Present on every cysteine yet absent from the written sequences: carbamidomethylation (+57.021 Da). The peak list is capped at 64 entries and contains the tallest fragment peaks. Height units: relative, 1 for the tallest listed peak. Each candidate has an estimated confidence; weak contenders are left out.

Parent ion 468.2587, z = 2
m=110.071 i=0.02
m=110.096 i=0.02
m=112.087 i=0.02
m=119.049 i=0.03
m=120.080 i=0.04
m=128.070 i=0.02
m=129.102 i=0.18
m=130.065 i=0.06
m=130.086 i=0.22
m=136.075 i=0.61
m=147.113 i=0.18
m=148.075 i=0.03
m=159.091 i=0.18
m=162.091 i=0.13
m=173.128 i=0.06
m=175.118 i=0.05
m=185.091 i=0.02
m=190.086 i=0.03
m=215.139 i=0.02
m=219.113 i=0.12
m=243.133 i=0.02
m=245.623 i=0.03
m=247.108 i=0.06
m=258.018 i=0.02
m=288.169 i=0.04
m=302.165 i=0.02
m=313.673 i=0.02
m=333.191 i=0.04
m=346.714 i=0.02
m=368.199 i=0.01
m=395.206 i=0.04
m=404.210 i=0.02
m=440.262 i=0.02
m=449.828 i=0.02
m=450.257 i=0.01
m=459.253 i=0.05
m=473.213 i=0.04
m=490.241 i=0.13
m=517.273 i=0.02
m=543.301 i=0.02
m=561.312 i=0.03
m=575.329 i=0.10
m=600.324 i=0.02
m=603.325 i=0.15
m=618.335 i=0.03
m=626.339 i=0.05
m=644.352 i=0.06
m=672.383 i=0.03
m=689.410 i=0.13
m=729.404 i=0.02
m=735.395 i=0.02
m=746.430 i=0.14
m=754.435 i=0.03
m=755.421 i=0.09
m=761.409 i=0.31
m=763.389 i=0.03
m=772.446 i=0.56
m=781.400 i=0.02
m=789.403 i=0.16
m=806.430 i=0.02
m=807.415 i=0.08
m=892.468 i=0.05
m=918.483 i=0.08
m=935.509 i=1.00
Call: [Delta:H(2)C(2)]-YGSRLWK (40%) / anything else (60%)
Measured neutral mass: 934.503 Da
Labelled peaks: 112.087 (R-NH3 immonium) | 129.102 (y1-H2O) | 130.086 (y1-NH3) | 136.075 (Y immonium) | 147.113 (y1) | 159.091 (W immonium) | 162.091 (a1) | 190.086 (b1) | 219.113 (a2) | 245.623 (b4^2) | 247.108 (b2) | 302.165 (b5^2) | 333.191 (y2) | 395.206 (b6^2) | 459.253 (precursor-H2O^2) | 473.213 (b4-NH3) | 490.241 (b4) | 543.301 (int. SRLW) | 575.329 (a5) | 603.325 (b5) | 672.383 (y5-NH3) | 689.410 (y5) | 729.404 (y6-NH3) | 746.430 (y6) | 761.409 (a6) | 789.403 (b6) | 935.509 (precursor)

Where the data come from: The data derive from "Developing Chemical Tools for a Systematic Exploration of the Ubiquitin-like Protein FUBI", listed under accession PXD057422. The sample material stems from Homo sapiens. Experimental condition: strain: HEK293T; material: cell lysate pulldown; extract: neutravidin affinity pulldown. The digestion used trypsin. Spectra from Orbitrap Exploris 480. These are deconvoluted peaks, so an ion of higher charge, the precursor included, can appear at its 1+ m/z.